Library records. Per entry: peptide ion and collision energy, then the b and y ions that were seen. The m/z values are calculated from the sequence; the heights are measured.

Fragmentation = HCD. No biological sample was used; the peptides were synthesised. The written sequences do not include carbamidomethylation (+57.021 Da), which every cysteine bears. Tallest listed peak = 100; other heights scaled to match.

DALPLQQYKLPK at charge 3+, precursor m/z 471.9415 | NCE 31
mz 557.8346 abund 100 y9++,
mz 244.1656 abund 42 y2,
mz 187.0713 abund 39 b2,
mz 904.5251 abund 16 y7,
mz 147.1128 abund 12 y1,
mz 509.3082 abund 12 y8++,
mz 776.4665 abund 11 y6,
mz 614.3766 abund 10 y10++,
mz 357.2496 abund 8 y3,
mz 300.1554 abund 7 b3,
mz 452.7662 abund 6 y7++,
mz 648.4079 abund 6 y5,
mz 1017.6091 abund 6 y8,
mz 485.3446 abund 3 y4

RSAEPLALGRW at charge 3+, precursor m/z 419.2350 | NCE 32
mz 444.2201 abund 100 b4,
mz 602.3409 abund 59 y5,
mz 418.2197 abund 32 y3,
mz 531.3038 abund 31 y4,
mz 541.2729 abund 25 b5,
mz 654.3569 abund 18 b6,
mz 315.1775 abund 14 b3,
mz 725.3940 abund 12 b7,
mz 715.4250 abund 8 y6,
mz 205.0972 abund 4 y1,
mz 271.1401 abund 3 b5++,
mz 222.6137 abund 2 b4++,
mz 812.4777 abund 2 y7,
mz 244.1404 abund 1 b2,
mz 266.1555 abund 1 y4++,
mz 361.1983 abund 1 y2

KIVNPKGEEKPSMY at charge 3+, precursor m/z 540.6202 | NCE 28
mz 746.3792 abund 100 y13++,
mz 689.8372 abund 90 y12++,
mz 182.0812 abund 39 y1,
mz 940.4081 abund 39 y8,
mz 583.2816 abund 27 y10++,
mz 719.8898 abund 27 b13++,
mz 640.3030 abund 17 y11++,
mz 497.2065 abund 15 y4,
mz 562.3271 abund 13 b10++,
mz 313.1216 abund 11 y2,
mz 341.2547 abund 8 b3,
mz 242.1863 abund 7 b2,
mz 340.7263 abund 7 b6++,
mz 455.2976 abund 7 b4,
mz 552.3504 abund 7 b5,
mz 654.3695 abund 7 b12++,
mz 754.3440 abund 7 y6,
mz 1165.5558 abund 6 y10,
mz 433.7584 abund 5 b8++,
mz 680.4454 abund 5 b6,
mz 625.3014 abund 4 y5,
mz 883.3866 abund 4 y7,
mz 995.5520 abund 3 b9

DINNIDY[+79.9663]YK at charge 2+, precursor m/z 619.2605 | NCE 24
mz 668.2327 abund 100 y4,
mz 1009.4026 abund 96 y7,
mz 781.3168 abund 43 y5,
mz 895.3597 abund 42 y6,
mz 229.1183 abund 40 b2,
mz 505.2050 abund 40 y7++,
mz 457.2041 abund 26 b4,
mz 570.2882 abund 20 b5,
mz 343.1612 abund 17 b3,
mz 310.1761 abund 11 y2,
mz 147.1128 abund 10 y1,
mz 561.7470 abund 5 y8++,
mz 1091.4081 abund 2 b8,
mz 448.1835 abund 1 y6++,
mz 928.3448 abund 1 b7

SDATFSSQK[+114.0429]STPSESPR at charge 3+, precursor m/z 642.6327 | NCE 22
mz 672.3311 abund 100 y6,
mz 336.6692 abund 47 y6++,
mz 776.3735 abund 41 y13++,
mz 702.8393 abund 29 y12++,
mz 826.8973 abund 27 y14++,
mz 862.4159 abund 27 y15++,
mz 203.0663 abund 14 b2,
mz 375.1510 abund 14 b4,
mz 274.1034 abund 13 b3,
mz 860.4108 abund 13 y8,
mz 659.3233 abund 11 y11++,
mz 575.2784 abund 10 y5,
mz 773.3788 abund 10 y7,
mz 1254.5597 abund 8 b11,
mz 387.1931 abund 7 y7++,
mz 551.7780 abund 7 y9++,
mz 522.2195 abund 6 b5,
mz 627.7835 abund 6 b11++,
mz 533.7437 abund 5 b9++,
mz 824.3421 abund 5 b8,
mz 359.2037 abund 4 y3,
mz 615.8073 abund 4 y10++,
mz 577.2596 abund 3 b10++,
mz 609.2515 abund 3 b6,
mz 1066.4800 abund 3 b9,
mz 1153.5120 abund 3 b10,
mz 488.2463 abund 2 y4,
mz 676.3099 abund 2 b12++,
mz 919.9294 abund 2 y16++,
mz 272.1717 abund 1 y2,
mz 1102.5487 abund 1 y9

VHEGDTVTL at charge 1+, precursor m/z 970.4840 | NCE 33
mz 237.1346 abund 100 b2,
mz 366.1772 abund 72 b3,
mz 639.2733 abund 56 b6,
mz 738.3417 abund 46 b7,
mz 538.2256 abund 43 b5,
mz 871.4156 abund 26 y8,
mz 839.3893 abund 15 b8,
mz 423.1987 abund 11 b4,
mz 233.1496 abund 5 y2,
mz 734.3567 abund 5 y7